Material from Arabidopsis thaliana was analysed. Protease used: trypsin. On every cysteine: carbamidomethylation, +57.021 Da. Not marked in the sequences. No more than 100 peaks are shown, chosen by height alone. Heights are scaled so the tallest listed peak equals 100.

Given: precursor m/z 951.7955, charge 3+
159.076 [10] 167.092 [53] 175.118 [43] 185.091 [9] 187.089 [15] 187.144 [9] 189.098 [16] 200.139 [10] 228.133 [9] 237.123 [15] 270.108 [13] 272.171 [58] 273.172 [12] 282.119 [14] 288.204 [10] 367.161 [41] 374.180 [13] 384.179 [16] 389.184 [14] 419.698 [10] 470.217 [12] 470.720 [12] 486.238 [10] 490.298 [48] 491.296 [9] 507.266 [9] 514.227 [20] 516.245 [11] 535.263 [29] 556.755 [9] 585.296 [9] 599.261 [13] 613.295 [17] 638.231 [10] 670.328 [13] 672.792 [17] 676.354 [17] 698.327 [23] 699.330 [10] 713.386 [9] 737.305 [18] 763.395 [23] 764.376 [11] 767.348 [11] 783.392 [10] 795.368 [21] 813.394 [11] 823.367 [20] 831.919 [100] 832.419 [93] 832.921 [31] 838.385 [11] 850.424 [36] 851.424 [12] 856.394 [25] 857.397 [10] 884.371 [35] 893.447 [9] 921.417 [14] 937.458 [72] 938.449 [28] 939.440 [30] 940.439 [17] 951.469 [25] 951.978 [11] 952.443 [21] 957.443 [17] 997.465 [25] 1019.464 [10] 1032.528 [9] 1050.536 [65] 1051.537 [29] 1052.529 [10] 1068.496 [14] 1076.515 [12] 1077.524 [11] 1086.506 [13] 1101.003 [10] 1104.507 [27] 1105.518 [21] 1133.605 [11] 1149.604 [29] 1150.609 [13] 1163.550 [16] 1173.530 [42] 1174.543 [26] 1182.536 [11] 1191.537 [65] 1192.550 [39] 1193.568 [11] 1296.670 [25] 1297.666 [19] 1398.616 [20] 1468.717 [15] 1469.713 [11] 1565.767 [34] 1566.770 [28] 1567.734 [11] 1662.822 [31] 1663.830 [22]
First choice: GHSGPVYSATFSPPGDFVLSSSADTTIR
Certainty: 99%
Modified residues: none
Monoisotopic mass: 2852.3617 Da
Intensity explained: 72%
Precursor neutral mass: 2852.365 Da
Termini: one end was not made by the enzyme
Annotated peaks: 159.076: int SA, 167.092: a2, 175.118: y1, 185.091: int SP, 270.108: int PGD, 282.119: b3, 288.204: y2, 367.161: int PPGD, 384.179: b8-H2O^2, 419.698: b9-H2O^2, 470.217: b10-H2O^2, 470.720: b10-H2O^2+i, 490.298: y4, 507.266: a6, 514.227: int PPGDF, 516.245: int PGDFV, 535.263: b6, 613.295: int PPGDFV, 670.328: a7, 676.354: y6, 698.327: b7, 699.330: b7+i, 763.395: y7, 767.348: b8-H2O, 783.392: y15^2, 831.919: y16^2, 832.419: y16^2+i, 832.921: y16^2+2i, 838.385: b9-H2O, 850.424: y8, 851.424: y8+i, 856.394: b9, 857.397: b9+i, 937.458: y9, 939.440: b10-H2O, 940.439: b10-H2O+i, 957.443: b10, 1032.528: y10-H2O, 1050.536: y10, 1051.537: y10+i, 1076.515: a11, 1077.524: a11+i, 1086.506: b11-H2O, 1104.507: b11, 1105.518: b11+i, 1149.604: y11, 1150.609: y11+i, 1163.550: a12, 1173.530: b12-H2O, 1174.543: b12-H2O+i, 1182.536: b24^2, 1191.537: b12, 1192.550: b12+i, 1296.670: y12, 1297.666: y12+i, 1468.717: y14, 1469.713: y14+i, 1565.767: y15, 1566.770: y15+i, 1662.822: y16, 1663.830: y16+i